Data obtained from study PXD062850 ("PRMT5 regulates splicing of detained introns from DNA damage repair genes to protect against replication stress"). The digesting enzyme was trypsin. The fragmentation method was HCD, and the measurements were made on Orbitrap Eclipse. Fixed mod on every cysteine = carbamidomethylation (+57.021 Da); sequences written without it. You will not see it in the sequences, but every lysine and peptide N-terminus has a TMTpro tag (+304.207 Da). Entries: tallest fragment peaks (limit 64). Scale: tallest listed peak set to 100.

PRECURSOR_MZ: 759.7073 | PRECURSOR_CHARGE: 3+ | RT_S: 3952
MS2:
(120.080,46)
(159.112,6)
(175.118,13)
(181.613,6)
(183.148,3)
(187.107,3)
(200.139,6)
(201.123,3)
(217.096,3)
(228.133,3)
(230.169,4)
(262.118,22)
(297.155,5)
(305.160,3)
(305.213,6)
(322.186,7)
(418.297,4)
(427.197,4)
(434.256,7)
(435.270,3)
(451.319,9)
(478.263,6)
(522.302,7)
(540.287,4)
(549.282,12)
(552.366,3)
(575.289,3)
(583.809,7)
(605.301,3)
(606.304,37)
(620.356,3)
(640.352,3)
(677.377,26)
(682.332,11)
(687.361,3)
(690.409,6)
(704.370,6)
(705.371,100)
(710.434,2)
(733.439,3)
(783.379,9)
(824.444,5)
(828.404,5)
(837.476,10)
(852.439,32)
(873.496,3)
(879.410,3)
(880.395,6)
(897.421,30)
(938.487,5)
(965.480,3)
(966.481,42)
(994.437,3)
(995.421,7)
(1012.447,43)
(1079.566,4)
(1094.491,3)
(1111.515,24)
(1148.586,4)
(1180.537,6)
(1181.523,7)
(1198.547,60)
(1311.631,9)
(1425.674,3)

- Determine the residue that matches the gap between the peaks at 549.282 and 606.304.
  Observed difference: 57.022. Matching residue: glycine (G). Residue mass: 57.021.

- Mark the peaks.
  {"175.118": "y1 +R", "322.186": "y2 +F", "435.270": "y3 +L", "522.302": "y4 +S", "682.332": "y5 +C", "783.379": "y6 +T", "897.421": "y7 +N", "1012.447": "y8 +D", "1111.515": "y9 +V", "1198.547": "y10 +S", "1311.631": "y11 +I", "1425.674": "y12 +N", "434.256": "b1 +E", "549.282": "b2 +D", "606.304": "b3 +G", "705.371": "b4 +V", "852.439": "b5 +F", "966.481": "b6 +N", "1079.566": "b7 +I", "305.160": "y2-NH3", "879.410": "y7-H2O", "880.395": "y7-NH3", "994.437": "y8-H2O", "995.421": "y8-NH3", "1094.491": "y9-NH3", "1180.537": "y10-H2O", "1181.523": "y10-NH3", "687.361": "b4-H2O", "1148.586": "b8-H2O", "677.377": "a4", "824.444": "a5", "938.487": "a6", "159.112": "int(SV-CO)", "187.107": "int(SV)", "200.139": "int(NI-CO)", "201.123": "int(IS)", "228.133": "int(NI)", "262.118": "int(FN)", "120.080": "imm. F", "305.213": "whole tag"}

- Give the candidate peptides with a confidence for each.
  1. EDGVFNISVDNTCSLFR (prob. 99%)

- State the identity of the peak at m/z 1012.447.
  The peak at m/z 1012.447 comes from y8, that is, the last 8 residues (DNTCSLFR), charge 1+.